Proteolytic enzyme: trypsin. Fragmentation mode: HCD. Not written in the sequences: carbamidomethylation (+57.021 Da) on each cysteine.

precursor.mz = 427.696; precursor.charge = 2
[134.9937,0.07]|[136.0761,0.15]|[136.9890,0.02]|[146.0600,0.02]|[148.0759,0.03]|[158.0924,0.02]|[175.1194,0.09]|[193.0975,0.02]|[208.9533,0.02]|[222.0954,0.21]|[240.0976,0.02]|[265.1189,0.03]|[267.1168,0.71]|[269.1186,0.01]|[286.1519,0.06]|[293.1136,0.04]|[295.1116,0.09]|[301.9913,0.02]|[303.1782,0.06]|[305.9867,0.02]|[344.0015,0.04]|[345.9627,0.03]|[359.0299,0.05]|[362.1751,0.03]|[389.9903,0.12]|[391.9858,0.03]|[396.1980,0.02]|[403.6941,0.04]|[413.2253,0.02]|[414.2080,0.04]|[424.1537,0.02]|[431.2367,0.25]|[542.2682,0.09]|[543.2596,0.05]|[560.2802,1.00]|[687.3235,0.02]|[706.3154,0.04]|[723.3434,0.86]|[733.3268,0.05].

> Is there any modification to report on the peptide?
No modifications to list.

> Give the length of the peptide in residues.
Length: 6 residues.

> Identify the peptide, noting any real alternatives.
MYEQQR
How sure: high, 99%

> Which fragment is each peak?
y1 = 175.1194, y2 = 303.1782, y3 = 431.2367, y4 = 560.2802, y5 = 723.3434, y5++ = 362.1751, b2 = 295.1116, b3 = 424.1537, y1-NH3 = 158.0924, y2-NH3 = 286.1519, y3-H2O = 413.2253, y3-NH3 = 414.2080, y4-H2O = 542.2682, y5-NH3 = 706.3154, a2 = 267.1168, YE-CO internal = 265.1189, YE internal = 293.1136, imm Y = 136.0761

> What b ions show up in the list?
b2 and b3.